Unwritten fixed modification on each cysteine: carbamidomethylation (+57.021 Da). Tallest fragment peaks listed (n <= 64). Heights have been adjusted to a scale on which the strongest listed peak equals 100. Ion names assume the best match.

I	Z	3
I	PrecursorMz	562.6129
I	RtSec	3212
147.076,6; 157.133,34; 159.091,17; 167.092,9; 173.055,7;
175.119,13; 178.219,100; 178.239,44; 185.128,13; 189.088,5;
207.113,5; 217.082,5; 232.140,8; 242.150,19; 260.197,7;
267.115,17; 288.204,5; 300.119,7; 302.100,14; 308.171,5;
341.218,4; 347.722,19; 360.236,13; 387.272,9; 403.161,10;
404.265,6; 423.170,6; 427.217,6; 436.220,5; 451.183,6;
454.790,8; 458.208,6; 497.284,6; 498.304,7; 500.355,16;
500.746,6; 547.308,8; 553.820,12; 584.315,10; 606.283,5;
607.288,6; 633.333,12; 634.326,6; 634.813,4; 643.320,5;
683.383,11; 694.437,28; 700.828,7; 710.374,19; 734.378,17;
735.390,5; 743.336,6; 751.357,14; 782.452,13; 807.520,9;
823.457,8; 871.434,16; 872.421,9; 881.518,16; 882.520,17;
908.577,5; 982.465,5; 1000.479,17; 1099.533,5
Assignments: 360.236: y3 +GRK; 633.333: y6 +SAD; 734.378: y7 +T; 871.434: y8 +H; 436.220: y8++; 1000.479: y9 +E; 500.746: y9++; 1099.533: y10 +V; 643.320: y11++ +W; 700.828: y12++ +D; 751.357: y13++ +T; 185.128: b2 +AL; 606.283: b11++; 427.217: y8-H2O++; 982.465: y9-H2O; 634.813: y11-NH3++; 157.133: a2; 403.161: internal TDW; 159.091: immonium W
Leading candidate: ALTDWVEHTSADGRK, probability 0.99
Theoretical neutral mass: 1684.8169 Da
Bonds covered: 10 of 14
Neutral mass: 1684.817 Da
Likely interfering peptide: IQVVVSPPGAR (2+, m/z 561.83): 175.119: y1; 242.150: b2; 341.218: b3; 497.284: y5; 584.315: y6; 683.383: y7; 782.452: y8; 881.518: y9

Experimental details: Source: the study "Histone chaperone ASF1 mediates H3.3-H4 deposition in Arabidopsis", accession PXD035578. The sample under study is from Arabidopsis thaliana. Experimental condition: strain: Col-0; method: IP-MS, 140 min gradient, Orbitrap. Proteolysis was carried out with trypsin. Fragmentation type: HCD.